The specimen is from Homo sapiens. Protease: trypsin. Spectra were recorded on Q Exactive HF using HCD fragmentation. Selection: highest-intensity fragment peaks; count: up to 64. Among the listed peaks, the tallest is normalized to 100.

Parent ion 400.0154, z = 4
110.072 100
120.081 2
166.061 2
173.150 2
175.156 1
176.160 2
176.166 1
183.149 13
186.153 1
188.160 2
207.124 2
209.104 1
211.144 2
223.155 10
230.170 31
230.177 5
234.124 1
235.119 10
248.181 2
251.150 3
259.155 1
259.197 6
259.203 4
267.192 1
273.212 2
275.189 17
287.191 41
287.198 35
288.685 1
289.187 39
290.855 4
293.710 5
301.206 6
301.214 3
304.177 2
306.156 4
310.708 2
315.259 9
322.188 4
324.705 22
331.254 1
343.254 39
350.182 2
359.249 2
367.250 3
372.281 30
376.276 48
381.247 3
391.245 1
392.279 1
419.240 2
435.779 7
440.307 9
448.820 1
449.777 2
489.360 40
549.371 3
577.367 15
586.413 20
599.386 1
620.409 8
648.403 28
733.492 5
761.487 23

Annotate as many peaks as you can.
mz,ion
376.276,y1 +K(+229.16)
489.360,y2 +L
586.413,y3 +P
293.710,y3 2+
343.254,b1 +(+229.16)-L
440.307,b2 +P
577.367,b3 +H
289.187,b3 2+
648.403,b4 +A
324.705,b4 2+
761.487,b5 +L
381.247,b5 2+
449.777,b6 2+ +H
359.249,y1-NH3
315.259,a1
549.371,a3
620.409,a4
733.492,a5
183.149,internal-IP-CO
207.124,internal-PH-CO
209.104,internal-HA
211.144,internal-IP
223.155,internal-LH-CO
235.119,internal-PH
251.150,internal-LH
306.156,internal-PHA
322.188,internal-HAL
419.240,internal-PHAL
110.072,Imm-H
230.170,intact tag

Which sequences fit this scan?
(+229.16)-LPHALHIPLK(+229.16)
Assignment confidence: near certain, 99%

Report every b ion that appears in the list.
b1, b2, b3, b4, b5 and b6.

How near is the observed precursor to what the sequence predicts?
By calculation the m/z is 400.0143, which means an error of +2.7 ppm.